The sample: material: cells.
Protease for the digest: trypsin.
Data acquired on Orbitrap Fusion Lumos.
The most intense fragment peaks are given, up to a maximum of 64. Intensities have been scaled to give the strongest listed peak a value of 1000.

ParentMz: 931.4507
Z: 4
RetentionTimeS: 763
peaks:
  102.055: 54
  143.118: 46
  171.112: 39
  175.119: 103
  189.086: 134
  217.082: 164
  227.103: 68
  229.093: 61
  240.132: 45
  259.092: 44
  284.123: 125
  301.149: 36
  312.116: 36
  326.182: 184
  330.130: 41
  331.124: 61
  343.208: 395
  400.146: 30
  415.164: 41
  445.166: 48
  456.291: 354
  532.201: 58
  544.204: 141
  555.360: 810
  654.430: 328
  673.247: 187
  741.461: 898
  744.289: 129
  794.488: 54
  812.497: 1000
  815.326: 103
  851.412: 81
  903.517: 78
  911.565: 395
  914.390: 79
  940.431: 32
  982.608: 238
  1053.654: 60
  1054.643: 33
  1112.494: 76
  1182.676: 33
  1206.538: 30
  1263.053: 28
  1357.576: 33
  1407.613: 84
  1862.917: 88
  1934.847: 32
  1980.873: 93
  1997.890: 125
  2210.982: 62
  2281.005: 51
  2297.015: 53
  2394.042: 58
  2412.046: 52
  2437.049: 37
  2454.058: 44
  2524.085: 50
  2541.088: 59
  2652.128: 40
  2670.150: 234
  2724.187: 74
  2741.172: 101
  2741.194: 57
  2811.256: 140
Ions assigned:
y8 812.50
y7 741.46
y5 555.36
y3 343.21
y9 911.57
y4 456.29
y6 654.43
y10 982.61
b24 2670.15
int(PEGMEE) 673.25
y3-NH3 326.18
b2 217.08
int(PEGME) 544.20
a2 189.09
b18 1997.89
int(PEG) 284.12
y1 175.12
b18-NH3 1980.87
b25+++ 914.39
b20++ 1112.49
b25-NH3 2724.19
int(PE) 227.10
int(NN) 229.09
b3 331.12
y11 1053.65
b23 2541.09
b22-H2O 2394.04
b5 532.20
b25 2741.19
immonium E 102.06
y8-H2O 794.49
b22 2412.05
b21 2281.01
b23-NH3 2524.09
b4 445.17
int(AV-CO) 143.12
int(EE) 259.09
int(PEGM) 415.16
int(EEA) 330.13
b24-H2O 2652.13
int(AV) 171.11
int(EEA-H2O) 312.12
y12 1182.68
b22++ 1206.54
Putative IDs:
* SENNSSNSDIVHVEKEEVPEGMEEAAVASVVLPAR (confidence 99%)
Modifications: none
Monoisotopic mass: 3721.7741 Da
Error: -0.1 ppm
Share of listed intensity explained: 85%
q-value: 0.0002
Observed mass: 3721.774 Da
Order taken from the database: S1-E2, S6-V18, P19-E20, P33-A34